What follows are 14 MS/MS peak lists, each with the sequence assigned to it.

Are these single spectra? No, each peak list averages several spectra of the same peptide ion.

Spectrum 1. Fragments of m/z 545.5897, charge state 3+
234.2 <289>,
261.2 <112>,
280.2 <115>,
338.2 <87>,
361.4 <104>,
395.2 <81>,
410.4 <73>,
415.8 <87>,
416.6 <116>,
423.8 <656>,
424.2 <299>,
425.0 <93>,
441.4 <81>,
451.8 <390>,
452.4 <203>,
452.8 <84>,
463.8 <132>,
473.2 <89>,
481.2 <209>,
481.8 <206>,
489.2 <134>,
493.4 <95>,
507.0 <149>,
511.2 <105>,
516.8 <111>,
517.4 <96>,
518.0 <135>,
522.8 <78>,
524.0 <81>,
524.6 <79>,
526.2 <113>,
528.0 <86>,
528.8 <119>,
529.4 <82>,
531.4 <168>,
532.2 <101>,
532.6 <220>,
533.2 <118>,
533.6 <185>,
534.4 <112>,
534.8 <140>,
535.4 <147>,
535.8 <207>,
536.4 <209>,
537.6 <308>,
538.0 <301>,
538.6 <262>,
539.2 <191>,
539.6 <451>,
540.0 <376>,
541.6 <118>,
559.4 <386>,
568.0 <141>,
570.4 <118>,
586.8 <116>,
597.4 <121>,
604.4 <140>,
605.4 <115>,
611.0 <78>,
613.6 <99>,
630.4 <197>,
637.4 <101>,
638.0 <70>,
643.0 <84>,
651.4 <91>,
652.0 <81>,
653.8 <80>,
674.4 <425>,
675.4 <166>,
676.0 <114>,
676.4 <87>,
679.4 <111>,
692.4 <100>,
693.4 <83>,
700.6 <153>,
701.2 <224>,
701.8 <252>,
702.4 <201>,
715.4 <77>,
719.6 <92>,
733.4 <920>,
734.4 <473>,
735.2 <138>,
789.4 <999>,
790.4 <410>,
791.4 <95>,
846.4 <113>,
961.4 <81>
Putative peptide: QAEFQELDDPVESK
Confidence: 0.99
Bonds covered: 7 of 13
Fragment matches:
mz,ion
234.2,y2
395.2,y7^2
423.8,b7^2
451.8,y8^2
539.6,p-H2O^3
559.4,y5
604.4,b5
653.8,y11^2
674.4,y6
675.4,y6 M+1
715.4,b6-H2O
733.4,b6
734.4,b6 M+1
789.4,y7
790.4,y7 M+1
846.4,b7
961.4,b8

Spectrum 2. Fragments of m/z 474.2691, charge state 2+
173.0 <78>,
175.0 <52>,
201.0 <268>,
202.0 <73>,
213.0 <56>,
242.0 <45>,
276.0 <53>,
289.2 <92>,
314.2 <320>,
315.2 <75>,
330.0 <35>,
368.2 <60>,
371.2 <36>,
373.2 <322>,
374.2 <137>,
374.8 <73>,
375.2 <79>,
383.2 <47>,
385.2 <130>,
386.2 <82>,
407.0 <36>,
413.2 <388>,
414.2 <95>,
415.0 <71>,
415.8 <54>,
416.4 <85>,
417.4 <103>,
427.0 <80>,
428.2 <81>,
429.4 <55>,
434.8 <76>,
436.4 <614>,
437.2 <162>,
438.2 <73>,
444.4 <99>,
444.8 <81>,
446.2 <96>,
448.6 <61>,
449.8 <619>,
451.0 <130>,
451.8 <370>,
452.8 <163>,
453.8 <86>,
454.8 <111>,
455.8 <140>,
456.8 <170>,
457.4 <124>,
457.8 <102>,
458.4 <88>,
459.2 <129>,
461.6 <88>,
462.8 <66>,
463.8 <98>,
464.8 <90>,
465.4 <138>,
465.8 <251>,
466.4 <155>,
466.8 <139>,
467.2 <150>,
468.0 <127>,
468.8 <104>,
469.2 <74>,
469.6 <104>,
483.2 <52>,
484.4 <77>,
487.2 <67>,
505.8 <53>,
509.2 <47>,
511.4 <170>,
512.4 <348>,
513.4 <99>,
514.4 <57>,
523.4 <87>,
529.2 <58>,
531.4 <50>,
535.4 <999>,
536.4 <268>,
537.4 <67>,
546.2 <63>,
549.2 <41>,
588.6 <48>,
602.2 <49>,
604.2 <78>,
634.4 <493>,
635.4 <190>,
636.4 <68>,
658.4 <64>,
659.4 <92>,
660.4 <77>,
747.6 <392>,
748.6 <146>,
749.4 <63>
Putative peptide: AELVVFNR
Confidence: 0.99
Bonds covered: 5 of 7
Fragment matches:
mz,ion
201.0,b2
289.2,y2
314.2,b3
413.2,b4
414.2,b4 M+1
436.4,y3
437.2,y3 M+1
465.4,p-H2O^2
512.4,b5
513.4,b5 M+1
535.4,y4
536.4,y4 M+1
634.4,y5
635.4,y5 M+1
659.4,b6
747.6,y6
748.6,y6 M+1

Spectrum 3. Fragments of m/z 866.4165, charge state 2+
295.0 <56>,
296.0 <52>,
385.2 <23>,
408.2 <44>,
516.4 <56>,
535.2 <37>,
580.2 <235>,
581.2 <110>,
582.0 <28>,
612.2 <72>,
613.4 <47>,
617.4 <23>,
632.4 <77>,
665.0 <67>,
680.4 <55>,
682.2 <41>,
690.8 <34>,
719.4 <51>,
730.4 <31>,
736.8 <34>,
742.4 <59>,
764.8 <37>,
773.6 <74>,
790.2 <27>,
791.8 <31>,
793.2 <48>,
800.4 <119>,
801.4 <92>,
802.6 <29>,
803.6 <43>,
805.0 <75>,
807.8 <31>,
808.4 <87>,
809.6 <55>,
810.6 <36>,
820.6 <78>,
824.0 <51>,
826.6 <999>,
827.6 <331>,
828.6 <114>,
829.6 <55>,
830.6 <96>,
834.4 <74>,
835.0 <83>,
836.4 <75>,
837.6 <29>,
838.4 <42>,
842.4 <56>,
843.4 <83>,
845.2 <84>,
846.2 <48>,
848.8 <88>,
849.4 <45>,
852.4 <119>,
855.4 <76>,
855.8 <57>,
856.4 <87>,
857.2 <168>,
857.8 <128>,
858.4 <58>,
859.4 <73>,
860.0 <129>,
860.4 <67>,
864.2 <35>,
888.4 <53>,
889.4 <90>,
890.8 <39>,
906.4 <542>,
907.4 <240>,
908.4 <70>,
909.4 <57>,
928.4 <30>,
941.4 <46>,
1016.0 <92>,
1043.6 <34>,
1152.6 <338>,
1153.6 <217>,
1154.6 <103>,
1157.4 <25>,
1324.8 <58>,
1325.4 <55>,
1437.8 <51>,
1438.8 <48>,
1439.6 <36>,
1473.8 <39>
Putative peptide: FM(ox)LGDPNDPPGSEVIK
Confidence: 0.99
Bonds covered: 7 of 15
Fragment matches:
mz,ion
295.0,b2
408.2,b3
580.2,b5
581.2,b5 M+1
632.4,y6
808.4,y8-H2O
826.6,y8
827.6,y8 M+1
857.2,p-H2O^2
888.4,b8-H2O
889.4,b8-NH3
906.4,b8
907.4,b8 M+1
941.4,y9
1152.6,y11
1153.6,y11 M+1
1157.4,b11
1324.8,y13
1437.8,y14
1438.8,y14 M+1

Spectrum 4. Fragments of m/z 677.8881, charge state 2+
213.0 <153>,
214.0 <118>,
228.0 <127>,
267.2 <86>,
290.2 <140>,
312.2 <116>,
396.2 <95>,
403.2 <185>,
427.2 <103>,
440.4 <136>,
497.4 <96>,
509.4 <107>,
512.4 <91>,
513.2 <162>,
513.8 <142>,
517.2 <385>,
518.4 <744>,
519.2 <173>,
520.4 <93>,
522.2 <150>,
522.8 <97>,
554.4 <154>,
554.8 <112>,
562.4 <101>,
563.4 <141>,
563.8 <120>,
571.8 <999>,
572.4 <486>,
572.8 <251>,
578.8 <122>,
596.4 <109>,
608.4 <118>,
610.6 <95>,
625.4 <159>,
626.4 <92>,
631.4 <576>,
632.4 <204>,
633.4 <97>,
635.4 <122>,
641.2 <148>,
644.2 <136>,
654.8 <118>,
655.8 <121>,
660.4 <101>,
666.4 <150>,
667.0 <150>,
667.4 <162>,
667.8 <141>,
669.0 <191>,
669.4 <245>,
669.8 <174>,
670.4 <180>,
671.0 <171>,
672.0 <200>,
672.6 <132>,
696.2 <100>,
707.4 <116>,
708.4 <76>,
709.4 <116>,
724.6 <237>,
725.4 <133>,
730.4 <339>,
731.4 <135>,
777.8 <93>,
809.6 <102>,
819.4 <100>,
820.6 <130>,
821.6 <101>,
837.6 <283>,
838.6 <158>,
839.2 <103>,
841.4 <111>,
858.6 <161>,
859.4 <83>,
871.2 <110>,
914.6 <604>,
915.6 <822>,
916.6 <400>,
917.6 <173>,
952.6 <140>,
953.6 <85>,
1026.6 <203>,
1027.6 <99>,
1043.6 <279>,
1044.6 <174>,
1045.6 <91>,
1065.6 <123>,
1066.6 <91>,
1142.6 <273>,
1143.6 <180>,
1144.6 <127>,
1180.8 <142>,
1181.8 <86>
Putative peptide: IVVQGQVIDLDR
Confidence: 0.99
Bonds covered: 10 of 11
Fragment matches:
mz,ion
290.2,y2
312.2,b3
403.2,y3
440.4,b4
497.4,b5
518.4,y4
571.8,y10^2
608.4,b6-NH3
625.4,b6
631.4,y5
632.4,y5 M+1
669.0,p-H2O^2
707.4,b7-NH3
724.6,b7
725.4,b7 M+1
730.4,y6
731.4,y6 M+1
820.6,b8-NH3
837.6,b8
838.6,b8 M+1
858.6,y7
859.4,y7 M+1
915.6,y8
916.6,y8 M+1
952.6,b9
953.6,b9 M+1
1043.6,y9
1044.6,y9 M+1
1065.6,b10
1066.6,b10 M+1
1142.6,y10
1143.6,y10 M+1
1180.8,b11
1181.8,b11 M+1

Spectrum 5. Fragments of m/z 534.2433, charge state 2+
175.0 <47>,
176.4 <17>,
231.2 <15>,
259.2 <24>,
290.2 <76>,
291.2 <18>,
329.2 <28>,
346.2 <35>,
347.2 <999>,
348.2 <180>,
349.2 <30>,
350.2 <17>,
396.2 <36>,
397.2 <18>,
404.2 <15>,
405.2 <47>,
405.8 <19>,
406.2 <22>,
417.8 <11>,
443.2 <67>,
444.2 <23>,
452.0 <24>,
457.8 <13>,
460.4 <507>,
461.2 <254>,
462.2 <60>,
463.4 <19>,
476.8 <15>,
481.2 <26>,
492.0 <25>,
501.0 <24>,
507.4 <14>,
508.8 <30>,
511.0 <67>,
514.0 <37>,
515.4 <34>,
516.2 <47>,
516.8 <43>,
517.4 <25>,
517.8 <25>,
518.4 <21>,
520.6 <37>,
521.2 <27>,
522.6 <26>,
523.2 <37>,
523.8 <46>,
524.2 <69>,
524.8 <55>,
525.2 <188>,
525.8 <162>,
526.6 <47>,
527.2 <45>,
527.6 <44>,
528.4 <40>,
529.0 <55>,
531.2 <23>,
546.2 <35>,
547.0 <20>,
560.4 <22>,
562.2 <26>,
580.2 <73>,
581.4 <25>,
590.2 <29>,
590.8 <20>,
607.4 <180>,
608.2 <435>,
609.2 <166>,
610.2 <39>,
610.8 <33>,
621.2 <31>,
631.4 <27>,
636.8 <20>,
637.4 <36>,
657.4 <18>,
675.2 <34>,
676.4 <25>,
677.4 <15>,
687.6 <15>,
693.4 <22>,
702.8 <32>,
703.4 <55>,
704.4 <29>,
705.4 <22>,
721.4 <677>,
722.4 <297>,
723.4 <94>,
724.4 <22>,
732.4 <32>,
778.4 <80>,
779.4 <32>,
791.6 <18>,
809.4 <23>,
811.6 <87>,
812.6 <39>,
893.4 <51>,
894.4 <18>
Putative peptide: Q(pyro)FSDFLGDR
Confidence: 0.99
Bonds covered: 7 of 8
Fragment matches:
mz,ion
259.2,b2
290.2,y2
346.2,b3
347.2,y3
460.4,y4
525.2,p-H2O^2
607.4,y5
608.2,b5
609.2,b5 M+1
703.4,b6-H2O
721.4,b6
722.4,y6
723.4,y6 M+1
778.4,b7
779.4,b7 M+1
809.4,y7
893.4,b8
894.4,b8 M+1

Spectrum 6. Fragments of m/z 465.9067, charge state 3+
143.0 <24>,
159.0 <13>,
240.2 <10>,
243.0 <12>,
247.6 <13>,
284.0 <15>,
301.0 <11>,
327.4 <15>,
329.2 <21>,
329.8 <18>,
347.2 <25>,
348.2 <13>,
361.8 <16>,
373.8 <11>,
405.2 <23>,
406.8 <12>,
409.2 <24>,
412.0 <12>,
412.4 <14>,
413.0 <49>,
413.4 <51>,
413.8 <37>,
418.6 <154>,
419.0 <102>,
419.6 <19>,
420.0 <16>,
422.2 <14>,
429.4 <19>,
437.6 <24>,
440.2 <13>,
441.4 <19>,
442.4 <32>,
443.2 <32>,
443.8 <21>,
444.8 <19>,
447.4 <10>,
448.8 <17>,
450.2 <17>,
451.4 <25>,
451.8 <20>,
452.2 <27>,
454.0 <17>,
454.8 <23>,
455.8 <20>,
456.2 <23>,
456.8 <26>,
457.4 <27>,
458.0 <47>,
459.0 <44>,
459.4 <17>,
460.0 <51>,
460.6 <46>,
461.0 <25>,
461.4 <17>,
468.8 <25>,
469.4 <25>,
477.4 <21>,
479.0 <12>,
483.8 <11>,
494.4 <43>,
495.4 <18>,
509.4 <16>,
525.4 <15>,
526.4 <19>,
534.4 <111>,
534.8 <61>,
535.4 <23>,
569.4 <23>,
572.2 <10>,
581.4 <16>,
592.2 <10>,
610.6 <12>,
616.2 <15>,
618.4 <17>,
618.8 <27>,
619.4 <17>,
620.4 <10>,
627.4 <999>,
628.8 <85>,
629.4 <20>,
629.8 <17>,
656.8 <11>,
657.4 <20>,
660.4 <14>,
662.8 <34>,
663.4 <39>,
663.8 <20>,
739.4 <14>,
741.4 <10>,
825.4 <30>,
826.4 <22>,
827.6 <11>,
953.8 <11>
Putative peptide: AAWNKPAYFAEK
Confidence: 0.99
Bonds covered: 6 of 11
Fragment matches:
mz,ion
143.0,b2
347.2,y3
413.4,y7^2
418.6,y10^3
451.8,b8^2
494.4,y4
495.4,y4 M+1
534.4,y9^2
627.4,y10^2
662.8,y11^2
825.4,y7

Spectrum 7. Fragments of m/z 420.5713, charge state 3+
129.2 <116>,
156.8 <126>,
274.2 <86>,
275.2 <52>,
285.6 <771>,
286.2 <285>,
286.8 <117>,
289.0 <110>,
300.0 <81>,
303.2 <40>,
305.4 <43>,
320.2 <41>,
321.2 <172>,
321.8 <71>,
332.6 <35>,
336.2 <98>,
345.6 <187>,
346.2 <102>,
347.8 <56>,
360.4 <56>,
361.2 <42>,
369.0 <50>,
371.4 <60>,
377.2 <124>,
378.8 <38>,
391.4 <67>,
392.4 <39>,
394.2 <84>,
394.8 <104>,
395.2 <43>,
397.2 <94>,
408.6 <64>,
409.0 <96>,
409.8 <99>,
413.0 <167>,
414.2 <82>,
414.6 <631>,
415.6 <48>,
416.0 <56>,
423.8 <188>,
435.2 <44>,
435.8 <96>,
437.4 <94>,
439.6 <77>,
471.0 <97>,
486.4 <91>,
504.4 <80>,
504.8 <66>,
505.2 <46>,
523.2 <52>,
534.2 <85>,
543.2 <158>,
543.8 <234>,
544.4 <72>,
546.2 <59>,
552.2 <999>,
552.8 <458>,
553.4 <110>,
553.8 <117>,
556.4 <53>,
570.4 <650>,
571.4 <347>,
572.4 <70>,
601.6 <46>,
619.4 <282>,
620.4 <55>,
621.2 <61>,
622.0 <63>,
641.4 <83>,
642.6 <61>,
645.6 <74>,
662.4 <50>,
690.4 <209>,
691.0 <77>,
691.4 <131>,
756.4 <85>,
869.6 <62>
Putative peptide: GVYALDAPLAAAK
Confidence: 0.99
Bonds covered: 9 of 12
Fragment matches:
mz,ion
129.2,a2 or y1-H2O
285.6,y6^2
289.0,y3
320.2,b3
321.2,y7^2
345.6,b7^2
360.4,y4
378.8,y8^2
391.4,b4
394.2,b8^2
414.6,p-H2O^3
471.0,y10^2
486.4,b10^2 or b5-H2O
504.4,b5
552.2,y11^2
570.4,y6
619.4,b6
620.4,b6 M+1
641.4,y7
690.4,b7
756.4,y8
869.6,y9

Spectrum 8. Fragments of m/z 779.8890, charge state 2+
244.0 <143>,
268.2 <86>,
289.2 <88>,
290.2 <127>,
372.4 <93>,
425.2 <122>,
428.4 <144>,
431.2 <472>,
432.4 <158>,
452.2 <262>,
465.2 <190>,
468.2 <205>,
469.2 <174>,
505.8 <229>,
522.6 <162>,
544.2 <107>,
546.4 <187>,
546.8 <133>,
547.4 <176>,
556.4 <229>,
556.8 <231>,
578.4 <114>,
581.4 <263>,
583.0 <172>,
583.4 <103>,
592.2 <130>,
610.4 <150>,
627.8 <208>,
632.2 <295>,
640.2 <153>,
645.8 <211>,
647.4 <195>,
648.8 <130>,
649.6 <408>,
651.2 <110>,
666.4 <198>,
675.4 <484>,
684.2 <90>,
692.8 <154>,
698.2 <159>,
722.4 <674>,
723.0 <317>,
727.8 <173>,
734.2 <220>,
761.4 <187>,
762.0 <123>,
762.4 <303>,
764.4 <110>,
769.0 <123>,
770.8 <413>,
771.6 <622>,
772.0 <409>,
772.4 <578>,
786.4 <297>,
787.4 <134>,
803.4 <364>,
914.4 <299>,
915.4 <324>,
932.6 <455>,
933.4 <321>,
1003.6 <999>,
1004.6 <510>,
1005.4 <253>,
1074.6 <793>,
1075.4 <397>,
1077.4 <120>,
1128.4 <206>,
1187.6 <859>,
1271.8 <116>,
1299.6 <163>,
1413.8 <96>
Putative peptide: DKQLAAEQEDAAAAK
Confidence: 0.99
Bonds covered: 11 of 14
Fragment matches:
mz,ion
244.0,b2
289.2,y3
372.4,b3
431.2,y5
432.4,y5 M+1
468.2,b4-NH3
546.4,y6
556.4,b5
610.4,b6-NH3
675.4,y7
722.4,y14^2
770.8,p-H2O^2
786.4,y8-NH3
787.4,y8-NH3 M+1
803.4,y8
914.4,y9-H2O
932.6,y9
933.4,y9 M+1
1003.6,y10
1004.6,y10 M+1
1074.6,y11
1075.4,y11 M+1
1128.4,b10
1187.6,y12

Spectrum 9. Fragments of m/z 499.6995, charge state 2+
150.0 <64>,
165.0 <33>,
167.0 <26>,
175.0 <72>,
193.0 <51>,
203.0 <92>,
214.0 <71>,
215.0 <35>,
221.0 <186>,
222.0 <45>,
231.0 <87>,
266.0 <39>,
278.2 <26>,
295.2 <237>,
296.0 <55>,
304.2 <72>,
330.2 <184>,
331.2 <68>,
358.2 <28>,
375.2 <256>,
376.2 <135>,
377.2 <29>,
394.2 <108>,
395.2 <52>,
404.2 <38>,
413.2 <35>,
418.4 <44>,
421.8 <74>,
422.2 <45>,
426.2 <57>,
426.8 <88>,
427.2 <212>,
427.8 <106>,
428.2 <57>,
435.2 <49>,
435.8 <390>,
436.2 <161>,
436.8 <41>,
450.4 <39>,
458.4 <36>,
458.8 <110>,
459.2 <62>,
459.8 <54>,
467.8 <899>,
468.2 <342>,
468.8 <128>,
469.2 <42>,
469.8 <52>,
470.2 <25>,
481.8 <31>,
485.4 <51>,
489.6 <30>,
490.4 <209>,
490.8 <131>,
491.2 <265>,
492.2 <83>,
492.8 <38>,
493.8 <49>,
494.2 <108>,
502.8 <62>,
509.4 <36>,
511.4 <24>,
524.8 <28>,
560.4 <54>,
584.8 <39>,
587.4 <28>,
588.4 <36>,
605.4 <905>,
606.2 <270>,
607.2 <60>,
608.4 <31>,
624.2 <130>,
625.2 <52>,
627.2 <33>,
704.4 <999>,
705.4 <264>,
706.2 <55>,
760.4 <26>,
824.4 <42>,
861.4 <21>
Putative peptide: M(ox)M(ox)VDDAER
Confidence: 0.99
Bonds covered: 6 of 7
Fragment matches:
mz,ion
295.2,b2
304.2,y2
358.2,y3-NH3
375.2,y3
394.2,b3
490.4,y4
490.8,p-H2O^2
587.4,y5-H2O
605.4,y5
624.2,b5
625.2,b5 M+1
704.4,y6
705.4,y6 M+1
824.4,b7

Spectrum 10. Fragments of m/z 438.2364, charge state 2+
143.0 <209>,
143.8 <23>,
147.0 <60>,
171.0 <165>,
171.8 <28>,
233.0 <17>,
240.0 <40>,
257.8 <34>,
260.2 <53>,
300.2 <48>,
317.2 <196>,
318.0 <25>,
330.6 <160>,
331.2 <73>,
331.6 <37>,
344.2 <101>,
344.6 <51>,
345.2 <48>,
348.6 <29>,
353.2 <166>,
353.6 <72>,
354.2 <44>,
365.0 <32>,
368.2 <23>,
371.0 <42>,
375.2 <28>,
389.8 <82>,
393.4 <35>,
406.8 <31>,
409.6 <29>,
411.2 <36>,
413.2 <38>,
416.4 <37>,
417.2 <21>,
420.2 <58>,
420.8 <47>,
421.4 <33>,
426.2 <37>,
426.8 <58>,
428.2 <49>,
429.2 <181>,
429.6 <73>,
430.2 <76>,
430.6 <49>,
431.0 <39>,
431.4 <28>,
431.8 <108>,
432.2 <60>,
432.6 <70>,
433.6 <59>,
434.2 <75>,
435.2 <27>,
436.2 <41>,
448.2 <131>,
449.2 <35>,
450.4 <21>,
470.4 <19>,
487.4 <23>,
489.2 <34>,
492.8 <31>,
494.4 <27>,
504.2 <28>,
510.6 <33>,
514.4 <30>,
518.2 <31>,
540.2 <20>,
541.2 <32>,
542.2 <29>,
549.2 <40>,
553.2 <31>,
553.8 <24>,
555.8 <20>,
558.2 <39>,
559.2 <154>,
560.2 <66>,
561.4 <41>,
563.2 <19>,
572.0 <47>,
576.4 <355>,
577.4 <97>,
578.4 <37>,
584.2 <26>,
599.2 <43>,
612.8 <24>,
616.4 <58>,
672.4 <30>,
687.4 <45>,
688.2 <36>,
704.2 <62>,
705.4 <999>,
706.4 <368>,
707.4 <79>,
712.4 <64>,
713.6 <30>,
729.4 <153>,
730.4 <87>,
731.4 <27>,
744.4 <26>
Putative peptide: GLEQMGLK
Confidence: 0.99
Bonds covered: 6 of 7
Fragment matches:
mz,ion
143.0,a2
147.0,y1
171.0,b2
260.2,y2
317.2,y3
344.2,y6-H2O^2
353.2,y6^2
411.2,b4-NH3
428.2,b4
429.2,p-H2O^2
448.2,y4
449.2,y4 M+1
541.2,b5-H2O
559.2,b5
560.2,b5 M+1
576.4,y5
577.4,y5 M+1
705.4,y6
706.4,y6 M+1
729.4,b7
730.4,b7 M+1

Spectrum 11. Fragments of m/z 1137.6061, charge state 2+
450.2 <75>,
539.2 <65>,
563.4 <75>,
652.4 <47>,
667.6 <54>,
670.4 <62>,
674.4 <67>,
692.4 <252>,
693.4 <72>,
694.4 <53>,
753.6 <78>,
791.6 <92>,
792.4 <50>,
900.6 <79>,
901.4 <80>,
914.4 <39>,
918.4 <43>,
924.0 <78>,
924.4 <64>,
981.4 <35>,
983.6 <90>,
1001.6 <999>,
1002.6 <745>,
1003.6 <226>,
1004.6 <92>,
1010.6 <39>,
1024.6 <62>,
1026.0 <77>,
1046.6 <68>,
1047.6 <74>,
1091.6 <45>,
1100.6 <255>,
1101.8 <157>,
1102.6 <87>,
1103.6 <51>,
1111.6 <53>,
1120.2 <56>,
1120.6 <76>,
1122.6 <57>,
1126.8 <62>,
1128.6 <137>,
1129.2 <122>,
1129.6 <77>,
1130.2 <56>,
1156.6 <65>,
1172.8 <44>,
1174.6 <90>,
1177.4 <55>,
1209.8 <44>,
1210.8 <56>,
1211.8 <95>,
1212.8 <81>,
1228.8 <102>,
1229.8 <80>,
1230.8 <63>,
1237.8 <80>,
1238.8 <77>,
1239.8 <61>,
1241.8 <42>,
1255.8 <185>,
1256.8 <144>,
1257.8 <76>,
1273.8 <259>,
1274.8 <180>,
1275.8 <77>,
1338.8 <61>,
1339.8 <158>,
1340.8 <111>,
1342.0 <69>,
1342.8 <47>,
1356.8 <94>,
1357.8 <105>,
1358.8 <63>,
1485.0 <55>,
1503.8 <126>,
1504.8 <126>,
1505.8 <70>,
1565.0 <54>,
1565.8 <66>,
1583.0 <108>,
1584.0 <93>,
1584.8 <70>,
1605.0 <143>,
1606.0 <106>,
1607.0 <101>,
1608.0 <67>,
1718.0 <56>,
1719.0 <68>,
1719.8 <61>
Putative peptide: LLSDGALTFQQVPLVEIDGMK
Confidence: 0.99
Bonds covered: 12 of 20
Fragment matches:
mz,ion
450.2,y4
563.4,y5
652.4,b7-H2O
670.4,b7
674.4,y6-H2O
692.4,y6
693.4,y6 M+1
753.6,b8-H2O
791.6,y7
792.4,y7 M+1
900.6,b9-H2O
983.6,y9-H2O
1001.6,y9
1002.6,y9 M+1
1024.6,y19^2
1046.6,b10
1100.6,y10
1128.6,p-H2O^2
1156.6,b11-H2O
1174.6,b11
1210.8,y11-H2O
1211.8,y11-NH3
1212.8,y11-NH3 M+1
1228.8,y11
1229.8,y11 M+1
1255.8,b12-H2O
1256.8,b12-H2O M+1
1273.8,b12
1274.8,b12 M+1
1338.8,y12-H2O
1339.8,y12-NH3
1340.8,y12-NH3 M+1
1356.8,y12
1503.8,y13
1504.8,y13 M+1
1565.0,b15-H2O
1583.0,b15
1584.0,b15 M+1
1605.0,y14
1606.0,y14 M+1
1718.0,y15
1719.0,y15 M+1

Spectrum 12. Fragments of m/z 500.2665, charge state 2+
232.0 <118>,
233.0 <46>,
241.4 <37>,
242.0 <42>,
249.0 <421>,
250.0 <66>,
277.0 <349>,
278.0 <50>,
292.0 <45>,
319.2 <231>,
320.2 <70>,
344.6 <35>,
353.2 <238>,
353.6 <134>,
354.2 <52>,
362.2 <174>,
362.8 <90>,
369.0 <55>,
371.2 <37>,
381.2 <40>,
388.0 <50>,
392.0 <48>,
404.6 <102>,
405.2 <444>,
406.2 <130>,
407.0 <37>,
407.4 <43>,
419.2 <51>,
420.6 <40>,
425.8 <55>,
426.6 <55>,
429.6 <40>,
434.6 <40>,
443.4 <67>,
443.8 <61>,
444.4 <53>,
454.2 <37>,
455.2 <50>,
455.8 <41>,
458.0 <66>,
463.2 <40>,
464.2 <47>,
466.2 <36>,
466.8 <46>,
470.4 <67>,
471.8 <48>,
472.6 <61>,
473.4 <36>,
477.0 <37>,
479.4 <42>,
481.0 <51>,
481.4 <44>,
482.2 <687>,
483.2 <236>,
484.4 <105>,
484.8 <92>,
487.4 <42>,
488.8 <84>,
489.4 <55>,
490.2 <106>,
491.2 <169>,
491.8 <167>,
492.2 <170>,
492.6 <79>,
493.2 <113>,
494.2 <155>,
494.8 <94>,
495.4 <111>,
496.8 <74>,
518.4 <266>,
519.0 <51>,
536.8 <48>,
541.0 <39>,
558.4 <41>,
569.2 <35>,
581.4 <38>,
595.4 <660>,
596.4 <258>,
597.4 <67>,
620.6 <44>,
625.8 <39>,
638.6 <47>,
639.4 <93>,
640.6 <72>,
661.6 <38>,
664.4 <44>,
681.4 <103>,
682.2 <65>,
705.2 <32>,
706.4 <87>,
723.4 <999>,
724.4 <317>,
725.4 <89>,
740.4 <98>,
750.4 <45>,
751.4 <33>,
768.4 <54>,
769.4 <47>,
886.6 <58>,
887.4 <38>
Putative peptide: IYQIYSGR
Confidence: 0.99
Bonds covered: 5 of 7
Fragment matches:
mz,ion
232.0,y2
249.0,a2
277.0,b2
319.2,y3
362.2,y6^2
405.2,b3
406.2,b3 M+1
464.2,y4-H2O
482.2,y4
483.2,y4 M+1
491.2,p-H2O^2
518.4,b4
595.4,y5
596.4,y5 M+1
664.4,b5-NH3
681.4,b5
706.4,y6-NH3
723.4,y6
724.4,y6 M+1
750.4,b6-H2O
768.4,b6

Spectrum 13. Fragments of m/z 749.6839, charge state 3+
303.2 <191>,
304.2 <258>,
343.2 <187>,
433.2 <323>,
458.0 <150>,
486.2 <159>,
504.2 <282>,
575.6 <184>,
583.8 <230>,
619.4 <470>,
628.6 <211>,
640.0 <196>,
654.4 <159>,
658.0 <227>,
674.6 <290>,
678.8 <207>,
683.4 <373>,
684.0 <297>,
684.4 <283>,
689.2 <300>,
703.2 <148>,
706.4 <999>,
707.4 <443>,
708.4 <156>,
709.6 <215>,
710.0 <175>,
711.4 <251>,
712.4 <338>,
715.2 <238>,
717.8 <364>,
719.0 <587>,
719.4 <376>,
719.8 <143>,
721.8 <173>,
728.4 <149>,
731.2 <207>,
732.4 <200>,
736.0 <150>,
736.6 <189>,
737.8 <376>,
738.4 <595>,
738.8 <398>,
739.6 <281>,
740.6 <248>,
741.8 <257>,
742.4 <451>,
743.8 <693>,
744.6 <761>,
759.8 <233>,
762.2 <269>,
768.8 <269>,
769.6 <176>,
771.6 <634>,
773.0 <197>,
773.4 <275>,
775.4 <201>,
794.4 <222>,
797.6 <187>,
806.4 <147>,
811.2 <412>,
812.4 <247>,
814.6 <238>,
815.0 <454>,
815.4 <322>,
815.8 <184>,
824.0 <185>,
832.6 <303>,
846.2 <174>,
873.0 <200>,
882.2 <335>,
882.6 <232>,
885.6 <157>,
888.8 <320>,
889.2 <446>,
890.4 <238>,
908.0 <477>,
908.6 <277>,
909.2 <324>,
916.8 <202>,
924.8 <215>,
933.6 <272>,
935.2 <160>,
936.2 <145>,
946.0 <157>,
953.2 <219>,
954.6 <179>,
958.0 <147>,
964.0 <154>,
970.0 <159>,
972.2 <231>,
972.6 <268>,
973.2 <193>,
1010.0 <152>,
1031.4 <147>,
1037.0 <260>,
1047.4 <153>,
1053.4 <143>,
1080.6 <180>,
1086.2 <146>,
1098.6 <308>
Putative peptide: NDLQLQVASESENLSDAEER
Confidence: 0.99
Bonds covered: 15 of 19
Fragment matches:
mz,ion
304.2,y2
343.2,b3
433.2,y3
504.2,y4
575.6,y10^2
619.4,y5
640.0,y11^2
658.0,b12^2
683.4,y12^2
706.4,y6
707.4,y6 M+1
712.4,b6
719.0,y13^2
743.8,p-H2O^3
771.6,b14^2
815.0,b15^2
832.6,y15^2
882.6,b8
889.2,y16^2
908.0,b17^2
933.6,y8
953.2,y17^2
972.6,b18^2
1037.0,b19^2
1098.6,b10

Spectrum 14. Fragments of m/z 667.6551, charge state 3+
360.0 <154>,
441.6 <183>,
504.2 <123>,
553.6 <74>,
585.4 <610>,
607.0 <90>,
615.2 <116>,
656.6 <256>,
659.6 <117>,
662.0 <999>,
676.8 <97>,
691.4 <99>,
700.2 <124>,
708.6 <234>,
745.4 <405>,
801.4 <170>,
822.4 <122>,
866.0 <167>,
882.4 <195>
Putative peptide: NGVEHNHAFIHC(cam)PEALR
Confidence: 0.90
Bonds covered: 6 of 16
Fragment matches:
mz,ion
504.2,b9^2
585.4,y5
662.0,p-H2O^3
745.4,y6
801.4,y13^2
866.0,y14^2
882.4,y7

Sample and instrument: Species sampled: Danio rerio. Fragmented using CID. The fragment scans are low resolution (about ±0.5 m/z).